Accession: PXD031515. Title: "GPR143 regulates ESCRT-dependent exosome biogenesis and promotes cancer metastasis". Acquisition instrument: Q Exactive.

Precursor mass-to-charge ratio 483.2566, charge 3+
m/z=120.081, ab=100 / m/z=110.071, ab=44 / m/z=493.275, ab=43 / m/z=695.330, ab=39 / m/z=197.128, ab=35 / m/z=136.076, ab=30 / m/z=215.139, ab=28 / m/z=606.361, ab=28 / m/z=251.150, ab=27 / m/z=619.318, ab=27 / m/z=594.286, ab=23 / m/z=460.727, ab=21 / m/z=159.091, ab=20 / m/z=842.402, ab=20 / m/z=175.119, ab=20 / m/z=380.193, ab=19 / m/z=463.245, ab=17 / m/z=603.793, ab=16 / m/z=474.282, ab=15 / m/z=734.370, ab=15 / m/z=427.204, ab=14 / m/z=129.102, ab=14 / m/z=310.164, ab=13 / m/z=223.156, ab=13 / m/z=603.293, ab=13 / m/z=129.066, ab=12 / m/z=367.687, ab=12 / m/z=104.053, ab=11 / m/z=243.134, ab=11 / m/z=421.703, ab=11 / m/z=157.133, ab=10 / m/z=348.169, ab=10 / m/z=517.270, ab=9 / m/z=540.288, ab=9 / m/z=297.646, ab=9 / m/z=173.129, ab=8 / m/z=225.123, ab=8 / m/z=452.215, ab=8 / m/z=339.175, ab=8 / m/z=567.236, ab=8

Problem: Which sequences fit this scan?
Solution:
  HLEILFTMC(+57.02)RK	99%

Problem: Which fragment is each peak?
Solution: 104.053 imm(M) | 110.071 imm(H) | 120.081 imm(F) | 129.102 y(1)-H2O | 215.139 int. LE-CO | 223.156 a(2) | 225.123 int. LE-H2O | 243.134 int. LE | 251.150 b(2) | 297.646 y(4)²⁺ | 348.169 y(5)²⁺ | 380.193 b(3) | 421.703 y(6)²⁺ | 463.245 y(3) | 493.275 b(4) | 594.286 y(4) | 606.361 b(5) | 695.330 y(5) | 842.402 y(6)

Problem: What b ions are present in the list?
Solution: b2, b3, b4 and b5.

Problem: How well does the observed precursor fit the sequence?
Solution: A theoretical m/z of 483.2565 puts the error at +0.3 ppm.